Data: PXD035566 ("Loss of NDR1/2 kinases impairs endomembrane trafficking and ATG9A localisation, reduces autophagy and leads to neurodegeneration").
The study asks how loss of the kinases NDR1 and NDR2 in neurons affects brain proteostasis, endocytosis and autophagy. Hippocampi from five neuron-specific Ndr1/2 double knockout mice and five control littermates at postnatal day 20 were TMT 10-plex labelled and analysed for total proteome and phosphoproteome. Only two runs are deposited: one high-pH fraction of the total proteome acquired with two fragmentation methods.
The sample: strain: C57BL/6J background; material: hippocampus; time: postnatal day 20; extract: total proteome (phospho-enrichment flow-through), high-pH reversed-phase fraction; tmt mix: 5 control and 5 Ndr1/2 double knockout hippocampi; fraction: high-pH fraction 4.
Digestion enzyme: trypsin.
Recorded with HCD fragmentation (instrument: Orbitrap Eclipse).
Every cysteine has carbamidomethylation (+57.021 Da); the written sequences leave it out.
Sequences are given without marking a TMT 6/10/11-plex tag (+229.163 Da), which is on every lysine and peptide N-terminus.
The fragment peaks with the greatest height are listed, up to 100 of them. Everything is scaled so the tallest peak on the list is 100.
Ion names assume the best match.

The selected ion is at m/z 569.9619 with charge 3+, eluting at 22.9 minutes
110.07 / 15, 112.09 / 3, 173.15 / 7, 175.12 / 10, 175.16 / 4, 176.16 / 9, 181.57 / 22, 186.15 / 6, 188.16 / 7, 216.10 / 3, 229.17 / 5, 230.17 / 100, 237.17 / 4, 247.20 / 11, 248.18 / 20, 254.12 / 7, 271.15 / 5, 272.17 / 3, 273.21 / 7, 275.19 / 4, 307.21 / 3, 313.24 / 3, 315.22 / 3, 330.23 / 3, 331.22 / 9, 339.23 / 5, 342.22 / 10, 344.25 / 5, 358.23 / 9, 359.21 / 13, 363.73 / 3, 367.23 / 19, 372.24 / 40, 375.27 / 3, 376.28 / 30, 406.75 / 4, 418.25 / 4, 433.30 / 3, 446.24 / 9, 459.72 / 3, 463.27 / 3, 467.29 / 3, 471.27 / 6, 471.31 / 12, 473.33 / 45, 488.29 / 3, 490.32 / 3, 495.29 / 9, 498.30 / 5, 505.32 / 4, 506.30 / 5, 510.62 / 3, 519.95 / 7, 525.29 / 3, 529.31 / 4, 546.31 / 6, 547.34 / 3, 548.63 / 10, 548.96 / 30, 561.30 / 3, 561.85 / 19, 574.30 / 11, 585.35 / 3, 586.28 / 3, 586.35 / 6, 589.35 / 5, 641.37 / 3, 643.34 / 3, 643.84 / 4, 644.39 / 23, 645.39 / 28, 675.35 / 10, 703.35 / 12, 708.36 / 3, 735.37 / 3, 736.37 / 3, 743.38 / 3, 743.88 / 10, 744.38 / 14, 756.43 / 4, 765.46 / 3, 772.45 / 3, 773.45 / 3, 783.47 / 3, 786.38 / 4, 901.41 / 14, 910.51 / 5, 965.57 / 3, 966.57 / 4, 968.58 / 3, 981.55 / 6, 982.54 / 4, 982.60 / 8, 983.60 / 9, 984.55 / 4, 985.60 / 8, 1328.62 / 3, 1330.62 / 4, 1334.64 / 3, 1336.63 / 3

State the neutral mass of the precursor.
Using (m/z − 1.00728) × 3, the mass is 1706.864 Da.

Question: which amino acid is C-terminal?
Lysine (K)

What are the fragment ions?
imm. R-NH3 = 112.09, cleaved tag = 230.17, y2^2 = 237.17, y3^2 = 315.22, a1 = 331.22, b1 = 359.21, y4-NH3^2 = 363.73, y4^2 = 372.24, y1 = 376.28, a2 = 418.25, b2 = 446.24, y2 = 473.33, a3 = 546.31, precursor-CH4SO^3 = 548.63, b3 = 574.30, a4 = 675.35, b4 = 703.35, b5-CH4SO = 786.38, b6-CH4SO = 901.41

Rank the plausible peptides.
1. ESQEM(ox)DNRPK	near certain

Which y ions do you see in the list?
y1, y2, y3 and y4.